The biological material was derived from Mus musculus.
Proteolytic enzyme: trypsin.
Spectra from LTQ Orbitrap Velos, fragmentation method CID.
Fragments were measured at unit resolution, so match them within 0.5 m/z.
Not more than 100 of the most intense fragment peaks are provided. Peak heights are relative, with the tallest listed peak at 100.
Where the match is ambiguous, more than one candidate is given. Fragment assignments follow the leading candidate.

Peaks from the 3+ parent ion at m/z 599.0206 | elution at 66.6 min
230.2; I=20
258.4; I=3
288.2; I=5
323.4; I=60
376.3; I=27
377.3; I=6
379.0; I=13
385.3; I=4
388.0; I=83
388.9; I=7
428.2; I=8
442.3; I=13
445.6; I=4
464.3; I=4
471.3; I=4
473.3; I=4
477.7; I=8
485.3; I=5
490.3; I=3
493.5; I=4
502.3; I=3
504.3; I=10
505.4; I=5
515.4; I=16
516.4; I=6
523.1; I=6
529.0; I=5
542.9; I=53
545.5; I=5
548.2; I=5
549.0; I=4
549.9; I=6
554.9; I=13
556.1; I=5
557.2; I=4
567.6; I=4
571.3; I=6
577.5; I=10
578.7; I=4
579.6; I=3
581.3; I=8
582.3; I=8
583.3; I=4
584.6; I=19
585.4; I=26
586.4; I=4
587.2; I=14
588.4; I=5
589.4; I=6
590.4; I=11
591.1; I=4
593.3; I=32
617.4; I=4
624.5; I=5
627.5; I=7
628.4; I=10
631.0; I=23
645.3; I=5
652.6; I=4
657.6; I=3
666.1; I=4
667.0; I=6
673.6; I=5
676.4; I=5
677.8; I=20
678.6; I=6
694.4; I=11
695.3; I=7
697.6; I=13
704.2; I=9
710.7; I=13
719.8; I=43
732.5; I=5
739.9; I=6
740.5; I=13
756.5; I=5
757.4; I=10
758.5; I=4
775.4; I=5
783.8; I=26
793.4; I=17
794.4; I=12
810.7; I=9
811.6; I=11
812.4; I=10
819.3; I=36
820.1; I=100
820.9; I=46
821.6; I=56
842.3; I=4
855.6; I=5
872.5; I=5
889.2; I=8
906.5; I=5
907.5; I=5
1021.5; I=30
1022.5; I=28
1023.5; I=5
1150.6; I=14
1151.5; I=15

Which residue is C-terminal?
Lysine (K).

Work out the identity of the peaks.
376.3  y1 +K[+229.1629]
323.4  y3++ +IR
388.0  y4++ +E
739.9  y10++
464.3  b2 +[+229.1629]-SF
694.4  b4 +ET
793.4  b5 +V
906.5  b6 +L
1021.5  b7 +D
1150.6  b8 +E
710.7  b10++ +IR
515.4  y2-NH3
627.5  y3-H2O
628.4  y3-NH3
756.5  y4-H2O
377.3  y1 M+1
516.4  y2-NH3 M+1
695.3  b4 M+1

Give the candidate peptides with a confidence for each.
[+229.1629]-SFETVLDEIRK[+229.1629]
Assignment confidence: very high

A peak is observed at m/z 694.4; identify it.
m/z 694.4 is labelled b4, which refers to the first 4 residues (SFET), charge 1+.

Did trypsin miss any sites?
No cut occurred after R10, so the count is 1.

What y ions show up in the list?
y1, y3, y4 and y10.

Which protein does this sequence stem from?
Proline and serine-rich protein 1 (Proser1, Q5PRE5), residues 5 to 15.